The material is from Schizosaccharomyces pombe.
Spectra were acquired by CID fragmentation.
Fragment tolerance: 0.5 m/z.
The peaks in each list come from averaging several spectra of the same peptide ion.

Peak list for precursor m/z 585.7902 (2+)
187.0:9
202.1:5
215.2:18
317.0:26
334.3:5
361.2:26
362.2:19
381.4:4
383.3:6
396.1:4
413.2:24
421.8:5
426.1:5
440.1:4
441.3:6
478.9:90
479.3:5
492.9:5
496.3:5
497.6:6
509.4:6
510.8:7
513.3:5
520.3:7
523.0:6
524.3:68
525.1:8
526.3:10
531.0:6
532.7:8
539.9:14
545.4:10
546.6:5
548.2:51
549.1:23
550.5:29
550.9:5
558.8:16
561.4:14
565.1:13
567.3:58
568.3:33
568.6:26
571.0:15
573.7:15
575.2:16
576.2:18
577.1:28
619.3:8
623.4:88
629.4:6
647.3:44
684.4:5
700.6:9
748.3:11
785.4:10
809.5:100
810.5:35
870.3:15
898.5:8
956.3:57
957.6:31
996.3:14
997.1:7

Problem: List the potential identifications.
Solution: DVFWVYWR, probability 0.99

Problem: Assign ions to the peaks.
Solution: 187.0 (a2) | 215.2 (b2) | 334.3 (a3) | 361.2 (y2) | 478.9 (y6^2+) | 520.3 (a4) | 524.3 (y3) | 548.2 (b4) | 549.1 (b4 M+1) | 577.1 (precursor-H2O^2+) | 623.4 (y4) | 629.4 (b5-H2O) | 647.3 (b5) | 809.5 (y5) | 956.3 (y6) | 996.3 (b7)

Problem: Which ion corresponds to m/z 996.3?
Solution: The ion observed at m/z 996.3 is b7. It represents the first 7 residues (DVFWVYW), charge 1+.

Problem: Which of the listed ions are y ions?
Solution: y2, y3, y4, y5 and y6.

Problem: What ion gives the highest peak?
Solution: Assignment for m/z 809.5: y5, i.e. the last 5 residues (WVYWR), charge 1+.

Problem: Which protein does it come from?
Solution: Vacuolar protein-sorting-associated protein 25 (vps25, O74967), residues 94 to 101.